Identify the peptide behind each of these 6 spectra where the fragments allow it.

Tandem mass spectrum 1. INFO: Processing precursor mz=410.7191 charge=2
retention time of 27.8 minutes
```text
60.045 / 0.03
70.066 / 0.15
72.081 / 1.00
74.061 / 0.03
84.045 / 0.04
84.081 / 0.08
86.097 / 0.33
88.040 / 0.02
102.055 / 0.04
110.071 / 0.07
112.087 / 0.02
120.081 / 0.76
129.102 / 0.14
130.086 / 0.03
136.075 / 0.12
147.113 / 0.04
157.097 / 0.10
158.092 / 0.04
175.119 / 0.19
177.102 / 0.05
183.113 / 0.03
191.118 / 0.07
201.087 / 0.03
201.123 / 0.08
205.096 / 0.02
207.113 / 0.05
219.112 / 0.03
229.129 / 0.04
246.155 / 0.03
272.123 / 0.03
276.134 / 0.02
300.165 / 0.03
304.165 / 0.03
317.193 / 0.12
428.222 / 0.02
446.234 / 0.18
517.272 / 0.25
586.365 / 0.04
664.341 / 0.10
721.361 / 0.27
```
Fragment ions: nothing assigned
ID: no confident match

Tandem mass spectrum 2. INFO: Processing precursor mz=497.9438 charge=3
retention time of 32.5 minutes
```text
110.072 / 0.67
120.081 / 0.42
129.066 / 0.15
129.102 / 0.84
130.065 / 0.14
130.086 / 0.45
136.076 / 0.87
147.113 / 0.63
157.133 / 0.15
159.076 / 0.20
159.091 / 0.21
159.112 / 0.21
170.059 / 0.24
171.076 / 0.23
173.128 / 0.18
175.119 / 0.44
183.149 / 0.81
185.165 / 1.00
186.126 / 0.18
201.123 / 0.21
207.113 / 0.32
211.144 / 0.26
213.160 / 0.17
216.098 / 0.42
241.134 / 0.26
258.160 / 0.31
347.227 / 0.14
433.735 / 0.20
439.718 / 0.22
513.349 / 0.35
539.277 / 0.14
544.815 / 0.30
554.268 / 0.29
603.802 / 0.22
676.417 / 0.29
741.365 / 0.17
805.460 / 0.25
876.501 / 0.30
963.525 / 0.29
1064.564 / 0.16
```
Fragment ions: 147.113 y1 +K | 513.349 y4 +PLR | 676.417 y5 +Y | 805.460 y6 +E | 876.501 y7 +A | 963.525 y8 +S | 1064.564 y9 +T | 213.160 b2 +VI | 129.102 y1-H2O | 130.086 y1-NH3 | 185.165 a2 | 136.076 immonium Y
ID: VITNTSAEYPLRK (0.99)
Share of listed intensity explained: 42%

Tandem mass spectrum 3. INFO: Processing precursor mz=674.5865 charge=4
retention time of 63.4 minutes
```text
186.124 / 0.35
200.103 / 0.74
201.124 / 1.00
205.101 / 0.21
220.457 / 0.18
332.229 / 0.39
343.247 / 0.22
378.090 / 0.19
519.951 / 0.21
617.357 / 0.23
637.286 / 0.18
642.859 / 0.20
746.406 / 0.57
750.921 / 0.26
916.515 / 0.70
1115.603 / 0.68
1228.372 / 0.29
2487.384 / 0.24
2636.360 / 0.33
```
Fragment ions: nothing assigned
ID: unidentified

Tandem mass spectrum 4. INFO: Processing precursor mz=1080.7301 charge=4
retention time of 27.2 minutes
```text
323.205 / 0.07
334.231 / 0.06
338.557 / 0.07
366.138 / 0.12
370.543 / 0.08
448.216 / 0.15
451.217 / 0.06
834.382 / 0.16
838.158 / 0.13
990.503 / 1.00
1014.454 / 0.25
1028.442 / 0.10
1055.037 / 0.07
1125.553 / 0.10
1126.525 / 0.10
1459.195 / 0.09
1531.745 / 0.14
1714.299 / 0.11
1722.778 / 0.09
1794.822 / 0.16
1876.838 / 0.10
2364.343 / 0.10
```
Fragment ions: nothing assigned
ID: unknown

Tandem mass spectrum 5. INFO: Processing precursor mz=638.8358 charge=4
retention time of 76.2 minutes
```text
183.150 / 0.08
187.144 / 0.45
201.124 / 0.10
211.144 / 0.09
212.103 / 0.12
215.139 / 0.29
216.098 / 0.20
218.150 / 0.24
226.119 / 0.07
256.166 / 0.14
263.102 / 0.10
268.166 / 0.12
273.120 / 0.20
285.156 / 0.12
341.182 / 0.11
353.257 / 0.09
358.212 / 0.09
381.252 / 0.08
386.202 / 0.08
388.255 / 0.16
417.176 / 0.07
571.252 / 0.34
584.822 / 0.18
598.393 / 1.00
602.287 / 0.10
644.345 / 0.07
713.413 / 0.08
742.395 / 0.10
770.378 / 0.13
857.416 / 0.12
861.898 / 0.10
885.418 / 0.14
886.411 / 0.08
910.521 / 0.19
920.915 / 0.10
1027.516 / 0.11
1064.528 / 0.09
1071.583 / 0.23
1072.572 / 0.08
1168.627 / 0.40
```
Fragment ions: nothing assigned
ID: no reliable match

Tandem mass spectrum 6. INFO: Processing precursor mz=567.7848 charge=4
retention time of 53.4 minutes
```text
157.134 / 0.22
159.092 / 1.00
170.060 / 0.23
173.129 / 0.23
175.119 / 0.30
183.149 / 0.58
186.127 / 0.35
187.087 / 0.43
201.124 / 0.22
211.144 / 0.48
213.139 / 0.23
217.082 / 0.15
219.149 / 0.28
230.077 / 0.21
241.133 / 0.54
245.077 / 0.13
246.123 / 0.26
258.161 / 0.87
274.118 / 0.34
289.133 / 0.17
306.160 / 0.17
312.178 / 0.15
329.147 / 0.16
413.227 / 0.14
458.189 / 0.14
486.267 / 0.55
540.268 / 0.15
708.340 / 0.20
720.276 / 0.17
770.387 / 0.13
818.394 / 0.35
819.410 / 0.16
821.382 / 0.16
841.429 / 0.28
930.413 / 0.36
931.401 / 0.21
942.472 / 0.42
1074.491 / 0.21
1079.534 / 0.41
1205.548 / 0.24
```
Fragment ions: nothing assigned
ID: no reliable match

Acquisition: Digested with trypsin. Data were collected with HCD fragmentation on Q Exactive.